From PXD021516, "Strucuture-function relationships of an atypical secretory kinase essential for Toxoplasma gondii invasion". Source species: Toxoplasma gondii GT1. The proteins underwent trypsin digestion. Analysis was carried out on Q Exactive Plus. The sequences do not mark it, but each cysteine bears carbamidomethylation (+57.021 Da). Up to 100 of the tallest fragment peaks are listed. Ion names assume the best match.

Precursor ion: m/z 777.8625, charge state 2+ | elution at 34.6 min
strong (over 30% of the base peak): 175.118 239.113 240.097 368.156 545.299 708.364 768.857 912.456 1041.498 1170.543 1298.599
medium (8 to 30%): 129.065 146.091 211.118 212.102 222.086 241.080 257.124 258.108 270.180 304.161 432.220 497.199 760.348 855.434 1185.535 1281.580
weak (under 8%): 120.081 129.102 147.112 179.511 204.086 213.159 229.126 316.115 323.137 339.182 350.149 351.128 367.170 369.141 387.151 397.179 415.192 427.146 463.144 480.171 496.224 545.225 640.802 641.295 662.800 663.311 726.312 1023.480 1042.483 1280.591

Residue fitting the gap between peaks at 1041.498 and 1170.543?
The separation is 129.045, consistent with glutamate (E) at residue mass 129.043.

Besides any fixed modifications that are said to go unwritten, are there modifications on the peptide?
No.

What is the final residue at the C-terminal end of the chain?
It is arginine (R).

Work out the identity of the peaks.
y1: 175.118
y2: 304.161
y3: 432.220
y4: 545.299
y5: 708.364
y6: 855.434
y7: 912.456
y8: 1041.498
y9: 1170.543
y10: 1298.599
b2: 257.124
y3-NH3: 415.192
y8-H2O: 1023.480
y10-H2O: 1280.591
y10-NH3: 1281.580
y10-H2O^2: 640.802
y10-NH3^2: 641.295
b2-H2O: 239.113
b2-NH3: 240.097
b3-H2O: 367.170
b3-NH3: 368.156
b4-NH3: 497.199
a2: 229.126
parent-H2O^2: 768.857
int QE: 258.108
int EEG: 316.115
int QEE-H2O: 369.141
int QEE: 387.151
immonium F: 120.081

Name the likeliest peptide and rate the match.
QQQEEGFYLQER
Certainty: very high, 99%

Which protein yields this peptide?
Heat shock protein HSP28 (TGGT1_286720, A0A125YWV5), residues 215 to 226.

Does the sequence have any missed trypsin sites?
Zero.